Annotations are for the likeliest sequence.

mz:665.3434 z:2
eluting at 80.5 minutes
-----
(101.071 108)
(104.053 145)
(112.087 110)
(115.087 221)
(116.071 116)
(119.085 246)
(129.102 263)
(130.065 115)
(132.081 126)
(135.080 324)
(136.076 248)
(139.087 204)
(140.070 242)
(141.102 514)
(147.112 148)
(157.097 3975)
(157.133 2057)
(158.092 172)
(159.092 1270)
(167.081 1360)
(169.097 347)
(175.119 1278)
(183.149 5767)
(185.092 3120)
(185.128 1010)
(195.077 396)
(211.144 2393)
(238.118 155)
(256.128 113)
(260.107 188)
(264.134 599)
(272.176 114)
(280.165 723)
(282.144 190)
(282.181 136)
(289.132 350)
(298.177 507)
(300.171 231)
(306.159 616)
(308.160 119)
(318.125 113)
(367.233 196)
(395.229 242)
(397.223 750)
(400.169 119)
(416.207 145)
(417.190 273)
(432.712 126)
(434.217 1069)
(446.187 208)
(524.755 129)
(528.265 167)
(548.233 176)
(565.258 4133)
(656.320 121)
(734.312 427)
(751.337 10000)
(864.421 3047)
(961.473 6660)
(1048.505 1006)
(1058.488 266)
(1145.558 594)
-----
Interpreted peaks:
  751.337 y(5)
  961.473 y(7)
  183.149 internal PL-CO
  565.258 y(4)
  157.097 internal PS-CO
  185.092 internal PS
  864.421 y(6)
  211.144 internal PL
  157.133 a(2)
  167.081 internal PS-H2O
  175.119 y(1)
  159.092 imm(W)
  434.217 y(3)
  185.128 b(2)
  1048.505 y(8)
  397.223 internal PLW
  280.165 internal SPL-H2O
  306.159 y(2)
  264.134 internal PSP-H2O
  1145.558 y(9)
  141.102 internal AP-CO
  298.177 internal SPL
  734.312 y(5)-NH3
  289.132 y(2)-NH3
  169.097 internal AP
  417.190 y(3)-NH3
  395.229 internal PSPL
  300.171 internal LW
  446.187 internal WMQ
  282.144 internal PSP
  260.107 internal MQ
  548.233 y(4)-NH3
  158.092 y(1)-NH3
  528.265 internal PLWM
  238.118 internal APS-H2O
  104.053 imm(M)
  416.207 y(3)-H2O
  282.181 b(3)
  524.755 y(8)^2
  432.712 y(6)^2
  656.320 internal PLWMQ
  272.176 internal LW-CO
  256.128 internal APS
  318.125 internal WM
  112.087 imm(R-NH3)
  101.071 imm(Q)
Interpretation: IAPSPLWMQMR, probability 99%
PTMs: none
Formula: C60H96N16O14S2
Monoisotopic mass: 1328.6733 Da
Bonds covered: 9 of 10
Protein: Phenylalanine--tRNA ligase beta subunit (pheT, A0A0B6B011)
Neutral mass: 1328.672 Da
Residues the ladder does not order: I1-A2

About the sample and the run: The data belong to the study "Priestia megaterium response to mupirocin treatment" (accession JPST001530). Organism of origin: Priestia megaterium NBRC 15308 = ATCC 14581. Sample conditions: strain: NBRC 15308 (ATCC 14581). Protease for the digest: trypsin. Instrument = Q Exactive.